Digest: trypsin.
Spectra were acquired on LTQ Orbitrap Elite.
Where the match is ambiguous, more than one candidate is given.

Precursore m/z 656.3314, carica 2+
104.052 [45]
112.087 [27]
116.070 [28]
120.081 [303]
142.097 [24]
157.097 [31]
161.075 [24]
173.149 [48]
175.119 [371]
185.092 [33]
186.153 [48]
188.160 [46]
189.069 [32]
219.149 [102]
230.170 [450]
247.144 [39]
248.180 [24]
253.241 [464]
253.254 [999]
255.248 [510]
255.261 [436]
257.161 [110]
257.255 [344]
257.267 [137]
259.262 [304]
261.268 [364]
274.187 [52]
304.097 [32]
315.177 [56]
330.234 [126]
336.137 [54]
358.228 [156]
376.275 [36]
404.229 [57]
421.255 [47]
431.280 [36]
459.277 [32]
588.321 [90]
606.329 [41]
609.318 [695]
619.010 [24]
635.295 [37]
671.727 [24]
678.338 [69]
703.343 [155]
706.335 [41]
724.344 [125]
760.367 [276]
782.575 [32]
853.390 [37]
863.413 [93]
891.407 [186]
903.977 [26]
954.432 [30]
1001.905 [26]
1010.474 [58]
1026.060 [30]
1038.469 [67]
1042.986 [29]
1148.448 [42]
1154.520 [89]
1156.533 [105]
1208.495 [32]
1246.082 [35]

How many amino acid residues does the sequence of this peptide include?
Residues: 9.

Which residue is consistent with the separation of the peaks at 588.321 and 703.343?
The match is asparagine (N) with deamidation: gap 115.022, residue mass 115.027.

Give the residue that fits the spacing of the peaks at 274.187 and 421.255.
The match is phenylalanine (F): gap 147.068, residue mass 147.068.

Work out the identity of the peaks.
- y1 +R, 175.119
- y2 +V, 274.187
- y3 +F, 421.255
- y5 +GM, 609.318
- y6 +N[+0.9840], 724.344
- y7 +E, 853.390
- y8 +T, 954.432
- b1 +[+229.1629]-Q, 358.228
- b2 +T, 459.277
- b3 +E, 588.321
- b4 +N[+0.9840], 703.343
- b5 +G, 760.367
- b6 +M, 891.407
- b7 +F, 1038.469
- y2-NH3, 257.161
- y3-NH3, 404.229
- a1, 330.234
- a2, 431.280
- a6, 863.413
- a7, 1010.474
- int. N[+0.9840]GM, 304.097
- int. GMF, 336.137
- imm. M, 104.052
- imm. R-NH3, 112.087
- imm. F, 120.081
- intact tag, 230.170

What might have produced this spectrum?
[+229.1629]-QTEN[+0.9840]GMFVR
Estimated probability: 99%
Alternative assignments: -

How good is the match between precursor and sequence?
By calculation the m/z is 656.3319, which means an error of -0.7 ppm.

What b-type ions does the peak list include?
b1, b2, b3, b4, b5, b6 and b7.

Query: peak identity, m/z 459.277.
m/z 459.277 is assigned as b2, that is, the first 2 residues (QT), charge 1+.